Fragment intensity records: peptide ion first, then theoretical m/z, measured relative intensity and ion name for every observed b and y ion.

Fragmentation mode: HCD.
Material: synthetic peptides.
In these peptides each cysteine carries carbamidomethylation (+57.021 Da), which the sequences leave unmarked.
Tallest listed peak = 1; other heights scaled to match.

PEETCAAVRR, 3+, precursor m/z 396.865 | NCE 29
> Mz 732.393 Int 0.02 (y6)
> Mz 572.363 Int 0.02 (y5)
> Mz 546.267 Int 1.00 (y9++)
> Mz 501.326 Int 0.02 (y4)
> Mz 481.745 Int 0.54 (y8++)
> Mz 417.224 Int 0.24 (y7++)
> Mz 366.700 Int 0.05 (y6++)
> Mz 356.145 Int 0.01 (b3)
> Mz 286.685 Int 0.02 (y5++)
> Mz 227.103 Int 0.07 (b2)
> Mz 175.119 Int 0.12 (y1)

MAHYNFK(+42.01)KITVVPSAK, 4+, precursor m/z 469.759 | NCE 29
> Mz 1175.603 Int 0.01 (b9)
> Mz 1062.519 Int 0.04 (b8)
> Mz 934.424 Int 0.21 (b7)
> Mz 768.943 Int 0.01 (y13++)
> Mz 764.318 Int 0.06 (b6)
> Mz 701.419 Int 0.03 (y7)
> Mz 688.363 Int 0.12 (b11++)
> Mz 638.829 Int 0.16 (b10++)
> Mz 617.250 Int 0.04 (b5)
> Mz 600.372 Int 0.02 (y6)
> Mz 588.305 Int 0.09 (b9++)
> Mz 558.651 Int 0.02 (y14+++)
> Mz 556.856 Int 0.01 (y10++)
> Mz 531.763 Int 0.04 (b8++)
> Mz 503.207 Int 0.04 (b4)
> Mz 501.303 Int 0.08 (y5)
> Mz 467.716 Int 0.01 (b7++)
> Mz 426.222 Int 0.02 (b10+++)
> Mz 402.235 Int 1.00 (y4)
> Mz 340.144 Int 0.09 (b3)
> Mz 305.182 Int 0.20 (y3)
> Mz 251.155 Int 0.02 (y5++)
> Mz 218.150 Int 0.15 (y2)
> Mz 201.621 Int 0.24 (y4++)
> Mz 147.113 Int 0.10 (y1)

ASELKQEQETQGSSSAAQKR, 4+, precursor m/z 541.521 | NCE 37
> Mz 1120.571 Int 0.06 (y11)
> Mz 1019.523 Int 0.13 (y10)
> Mz 914.458 Int 0.06 (b8)
> Mz 891.464 Int 1.00 (y9)
> Mz 881.938 Int 0.05 (y16++)
> Mz 834.443 Int 0.26 (y8)
> Mz 817.890 Int 0.05 (y15++)
> Mz 786.399 Int 0.09 (b7)
> Mz 753.861 Int 0.05 (y14++)
> Mz 747.411 Int 0.55 (y7)
> Mz 689.339 Int 0.03 (y13++)
> Mz 660.379 Int 0.49 (y6)
> Mz 657.357 Int 0.08 (b6)
> Mz 625.989 Int 0.03 (y17+++)
> Mz 625.310 Int 0.11 (y12++)
> Mz 588.294 Int 0.03 (y16+++)
> Mz 573.347 Int 0.39 (y5)
> Mz 560.789 Int 0.18 (y11++)
> Mz 510.265 Int 0.13 (y10++)
> Mz 446.236 Int 0.42 (y9++)
> Mz 431.272 Int 0.19 (y3)
> Mz 417.725 Int 0.10 (y8++)
> Mz 401.203 Int 0.04 (b4)
> Mz 374.209 Int 0.20 (y7++)
> Mz 330.693 Int 0.17 (y6++)
> Mz 303.214 Int 0.13 (y2)
> Mz 288.119 Int 0.15 (b3)
> Mz 287.177 Int 0.08 (y5++)
> Mz 251.658 Int 0.07 (y4++)
> Mz 216.140 Int 0.02 (y3++)
> Mz 175.119 Int 0.28 (y1)
> Mz 159.076 Int 0.36 (b2)

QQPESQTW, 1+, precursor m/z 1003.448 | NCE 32
> Mz 799.358 Int 0.06 (b7)
> Mz 747.331 Int 1.00 (y6)
> Mz 698.310 Int 0.05 (b6)
> Mz 570.252 Int 0.05 (b5)
> Mz 521.235 Int 0.06 (y4)
> Mz 483.220 Int 0.04 (b4)
> Mz 306.145 Int 0.24 (y2)
> Mz 257.124 Int 0.25 (b2)
> Mz 205.097 Int 0.10 (y1)

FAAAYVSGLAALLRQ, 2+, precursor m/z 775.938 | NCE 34
> Mz 1404.800 Int 0.01 (b14)
> Mz 1332.763 Int 0.09 (y13)
> Mz 1261.726 Int 0.16 (y12)
> Mz 1190.689 Int 0.42 (y11)
> Mz 1027.626 Int 0.60 (y10)
> Mz 928.557 Int 1.00 (y9)
> Mz 841.525 Int 0.38 (y8)
> Mz 784.504 Int 0.09 (y7)
> Mz 671.420 Int 0.26 (y6)
> Mz 623.319 Int 0.03 (b6)
> Mz 600.383 Int 0.17 (y5)
> Mz 529.346 Int 0.10 (y4)
> Mz 524.250 Int 0.10 (b5)
> Mz 416.262 Int 0.10 (y3)
> Mz 361.187 Int 0.25 (b4)
> Mz 303.178 Int 0.09 (y2)
> Mz 290.150 Int 0.66 (b3)
> Mz 219.113 Int 0.48 (b2)
> Mz 147.076 Int 0.03 (y1)

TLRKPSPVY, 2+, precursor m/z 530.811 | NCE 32
> Mz 959.567 Int 0.01 (y8)
> Mz 879.541 Int 0.11 (b8)
> Mz 846.483 Int 0.13 (y7)
> Mz 780.473 Int 0.01 (b7)
> Mz 690.382 Int 0.02 (y6)
> Mz 683.420 Int 0.32 (b6)
> Mz 596.388 Int 0.07 (b5)
> Mz 562.287 Int 0.03 (y5)
> Mz 499.335 Int 0.15 (b4)
> Mz 480.287 Int 0.03 (y8++)
> Mz 465.234 Int 0.02 (y4)
> Mz 440.274 Int 1.00 (b8++)
> Mz 423.745 Int 0.02 (y7++)
> Mz 390.740 Int 0.37 (b7++)
> Mz 378.202 Int 0.22 (y3)
> Mz 371.240 Int 0.09 (b3)
> Mz 342.214 Int 0.09 (b6++)
> Mz 298.698 Int 0.04 (b5++)
> Mz 281.150 Int 0.04 (y2)
> Mz 215.139 Int 0.09 (b2)
> Mz 182.081 Int 0.15 (y1)

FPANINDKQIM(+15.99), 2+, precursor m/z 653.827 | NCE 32
> Mz 1141.600 Int 0.06 (b10)
> Mz 1062.525 Int 0.39 (y9)
> Mz 1028.516 Int 0.18 (b9)
> Mz 991.488 Int 0.37 (y8)
> Mz 900.457 Int 0.29 (b8)
> Mz 877.445 Int 0.21 (y7)
> Mz 772.362 Int 0.19 (b7)
> Mz 764.361 Int 0.62 (y6)
> Mz 657.336 Int 0.09 (b6)
> Mz 650.318 Int 0.19 (y5)
> Mz 580.292 Int 0.63 (y10++)
> Mz 571.304 Int 0.09 (b10++)
> Mz 543.293 Int 0.14 (b5)
> Mz 535.291 Int 0.18 (y4)
> Mz 514.762 Int 0.12 (b9++)
> Mz 450.732 Int 0.04 (b8++)
> Mz 430.208 Int 0.28 (b4)
> Mz 407.196 Int 0.08 (y3)
> Mz 316.166 Int 0.23 (b3)
> Mz 279.137 Int 0.55 (y2)
> Mz 245.128 Int 0.58 (b2)
> Mz 166.053 Int 1.00 (y1)

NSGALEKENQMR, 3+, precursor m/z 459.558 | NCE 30
> Mz 1047.525 Int 0.04 (y8)
> Mz 934.441 Int 0.32 (y7)
> Mz 805.398 Int 0.48 (y6)
> Mz 677.304 Int 0.64 (y5)
> Mz 631.812 Int 0.70 (y11++)
> Mz 588.296 Int 1.00 (y10++)
> Mz 559.785 Int 0.52 (y9++)
> Mz 548.261 Int 0.47 (y4)
> Mz 524.266 Int 0.87 (y8++)
> Mz 467.724 Int 0.54 (y7++)
> Mz 434.218 Int 0.24 (y3)
> Mz 415.206 Int 0.03 (b8++)
> Mz 403.203 Int 0.40 (y6++)
> Mz 306.159 Int 0.15 (y2)
> Mz 259.104 Int 0.03 (b3)
> Mz 202.082 Int 0.36 (b2)
> Mz 175.119 Int 0.41 (y1)

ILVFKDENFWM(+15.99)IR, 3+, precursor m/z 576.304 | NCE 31
> Mz 1401.662 Int 0.07 (y10)
> Mz 1254.594 Int 0.21 (y9)
> Mz 1126.499 Int 0.84 (y8)
> Mz 1011.472 Int 0.23 (y7)
> Mz 959.520 Int 0.06 (b8)
> Mz 882.429 Int 0.29 (y6)
> Mz 807.411 Int 0.49 (y12++)
> Mz 768.386 Int 0.30 (y5)
> Mz 750.869 Int 0.91 (y11++)
> Mz 701.335 Int 0.87 (y10++)
> Mz 627.800 Int 1.00 (y9++)
> Mz 621.318 Int 0.68 (y4)
> Mz 435.238 Int 0.32 (y3)
> Mz 384.697 Int 0.03 (y5++)
> Mz 326.244 Int 0.06 (b3)
> Mz 288.203 Int 0.15 (y2)
> Mz 227.175 Int 0.89 (b2)
> Mz 175.119 Int 0.27 (y1)

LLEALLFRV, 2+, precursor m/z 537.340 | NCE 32
> Mz 960.588 Int 0.13 (y8)
> Mz 847.504 Int 1.00 (y7)
> Mz 718.461 Int 0.40 (y6)
> Mz 647.424 Int 0.22 (y5)
> Mz 540.339 Int 0.02 (b5)
> Mz 534.340 Int 0.25 (y4)
> Mz 427.255 Int 0.08 (b4)
> Mz 421.256 Int 0.17 (y3)
> Mz 356.218 Int 0.06 (b3)
> Mz 324.216 Int 0.01 (y5++)
> Mz 274.187 Int 0.04 (y2)
> Mz 227.175 Int 0.33 (b2)
> Mz 118.086 Int 0.03 (y1)

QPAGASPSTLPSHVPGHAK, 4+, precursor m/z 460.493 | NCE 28
> Mz 929.495 Int 0.22 (y9)
> Mz 832.442 Int 0.05 (y8)
> Mz 797.379 Int 0.07 (b9)
> Mz 745.410 Int 0.04 (y7)
> Mz 664.359 Int 0.16 (y13++)
> Mz 615.833 Int 0.25 (y12++)
> Mz 608.352 Int 0.15 (y6)
> Mz 572.317 Int 0.14 (y11++)
> Mz 521.793 Int 0.14 (y10++)
> Mz 512.246 Int 0.21 (b6)
> Mz 509.283 Int 0.86 (y5)
> Mz 465.251 Int 1.00 (y9++)
> Mz 443.242 Int 0.21 (y13+++)
> Mz 425.214 Int 0.09 (b5)
> Mz 416.725 Int 0.07 (y8++)
> Mz 412.230 Int 0.03 (y4)
> Mz 373.209 Int 0.11 (y7++)
> Mz 355.209 Int 0.03 (y3)
> Mz 310.503 Int 0.04 (y9+++)
> Mz 255.145 Int 0.08 (y5++)
> Mz 226.119 Int 0.02 (b2)
> Mz 218.150 Int 0.05 (y2)
> Mz 147.113 Int 0.05 (y1)

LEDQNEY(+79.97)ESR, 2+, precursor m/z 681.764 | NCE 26
> Mz 1249.437 Int 0.08 (y9)
> Mz 1120.394 Int 1.00 (y8)
> Mz 1101.377 Int 0.03 (b8)
> Mz 1005.367 Int 0.07 (y7)
> Mz 972.335 Int 0.03 (b7)
> Mz 877.309 Int 0.71 (y6)
> Mz 763.266 Int 0.32 (y5)
> Mz 729.305 Int 0.06 (b6)
> Mz 634.223 Int 0.47 (y4)
> Mz 625.222 Int 0.20 (y9++)
> Mz 600.262 Int 0.08 (b5)
> Mz 560.701 Int 0.57 (y8++)
> Mz 503.187 Int 0.11 (y7++)
> Mz 486.219 Int 0.14 (b4)
> Mz 439.158 Int 0.02 (y6++)
> Mz 391.194 Int 0.15 (y3)
> Mz 358.161 Int 0.21 (b3)
> Mz 262.151 Int 0.19 (y2)
> Mz 243.134 Int 0.67 (b2)
> Mz 175.119 Int 0.06 (y1)